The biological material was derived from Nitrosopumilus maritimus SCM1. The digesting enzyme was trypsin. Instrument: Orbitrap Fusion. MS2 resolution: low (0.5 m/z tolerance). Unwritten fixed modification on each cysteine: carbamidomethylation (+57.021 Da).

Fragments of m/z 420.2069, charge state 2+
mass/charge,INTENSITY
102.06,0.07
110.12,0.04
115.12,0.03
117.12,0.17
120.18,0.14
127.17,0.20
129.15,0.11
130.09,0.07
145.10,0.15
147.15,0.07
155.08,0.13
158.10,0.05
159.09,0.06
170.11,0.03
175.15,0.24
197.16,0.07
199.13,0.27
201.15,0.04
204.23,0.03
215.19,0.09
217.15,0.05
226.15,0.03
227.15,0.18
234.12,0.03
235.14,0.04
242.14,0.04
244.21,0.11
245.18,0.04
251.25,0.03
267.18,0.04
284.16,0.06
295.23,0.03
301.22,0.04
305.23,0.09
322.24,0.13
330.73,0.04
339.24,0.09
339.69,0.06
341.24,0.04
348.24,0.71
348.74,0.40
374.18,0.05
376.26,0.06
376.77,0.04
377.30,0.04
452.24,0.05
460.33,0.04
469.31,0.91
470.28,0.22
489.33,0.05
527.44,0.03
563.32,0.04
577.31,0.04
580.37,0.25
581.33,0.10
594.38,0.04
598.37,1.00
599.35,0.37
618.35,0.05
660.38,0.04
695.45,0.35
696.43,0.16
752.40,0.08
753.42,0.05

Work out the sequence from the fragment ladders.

The neutral mass calculated from the precursor m/z 420.2069 and charge 2+ is 838.399 Da.

The y series is read from the C-terminus and starts from water plus a proton (19.018):
y1 175.15: +156.13 = R
y2 322.24: +147.09 = F
y3 469.31: +147.07 = F
y4 598.37: +129.06 = E
y5 695.45: +97.08 = P
y6 752.40: +56.95 = G
Mass difference, last y ion to MH+: 87.01 = S

b-ion ladder, read starting at the N-terminus, from a single proton (1.007):
b2 145.10: +144.09 = a gap (could be G + S, in either order)
b3 242.14: +97.04 = P

SGPEFFR is the matched peptide, and its calculated mass is 838.397 Da.

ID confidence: almost certain
Ions assigned: {"a2": 117.12, "imm. F": 120.18, "b2-H2O": 127.17, "b2": 145.10, "y1-NH3": 158.10, "y1": 175.15, "b3": 242.14, "y2-NH3": 305.23, "y2": 322.24, "y5-H2O^2+": 339.24, "y5^2+": 348.24, "y6^2+": 376.77, "y3-NH3": 452.24, "y3": 469.31, "y3 13C": 470.28, "y4-H2O": 580.37, "y4": 598.37, "y4 13C": 599.35, "y5": 695.45, "y5 13C": 696.43, "y6": 752.40, "y6 13C": 753.42}